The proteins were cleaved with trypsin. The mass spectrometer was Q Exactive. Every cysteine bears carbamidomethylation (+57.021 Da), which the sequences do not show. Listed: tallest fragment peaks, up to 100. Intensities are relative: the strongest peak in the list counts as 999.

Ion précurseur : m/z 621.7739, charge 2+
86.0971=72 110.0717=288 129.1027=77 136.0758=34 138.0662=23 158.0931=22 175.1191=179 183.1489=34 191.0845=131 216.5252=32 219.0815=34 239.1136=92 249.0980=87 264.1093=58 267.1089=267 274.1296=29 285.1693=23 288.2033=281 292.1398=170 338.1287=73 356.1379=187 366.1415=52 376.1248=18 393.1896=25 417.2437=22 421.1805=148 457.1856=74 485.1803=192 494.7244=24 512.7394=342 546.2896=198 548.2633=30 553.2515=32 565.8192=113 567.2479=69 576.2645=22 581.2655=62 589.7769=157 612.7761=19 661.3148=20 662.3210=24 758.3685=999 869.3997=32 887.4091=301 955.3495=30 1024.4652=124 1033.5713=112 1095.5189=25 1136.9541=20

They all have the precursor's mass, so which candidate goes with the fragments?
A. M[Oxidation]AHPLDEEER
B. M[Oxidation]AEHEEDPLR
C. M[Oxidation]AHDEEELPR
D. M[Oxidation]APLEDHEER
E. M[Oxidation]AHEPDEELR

Choice E, M[Oxidation]AHEPDEELR. Matches (b and y ions) = 8 for A, 10 for B, 8 for C, 6 for D and 15 for E.

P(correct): 0.99
Peak labels: 175.1191 y1 | 288.2033 y2 | 417.2437 y3 | 546.2896 y4 | 661.3148 y5 | 758.3685 y6 | 887.4091 y7 | 1024.4652 y8 | 512.7394 y8²⁺ | 1095.5189 y9 | 548.2633 y9²⁺ | 219.0815 b2 | 356.1379 b3 | 485.1803 b4 | 955.3495 b8 | 158.0931 y1-NH3 | 869.3997 y7-H2O | 292.1398 b3-CH4SO | 338.1287 b3-H2O | 421.1805 b4-CH4SO | 191.0845 a2 | 457.1856 a4 | 589.7769 parent-CH4SO²⁺ | 612.7761 parent-H2O²⁺ | 239.1136 HE-CO internal | 249.0980 HE-H2O internal | 267.1089 HE internal | 86.0971 L/I immonium | 110.0717 H immonium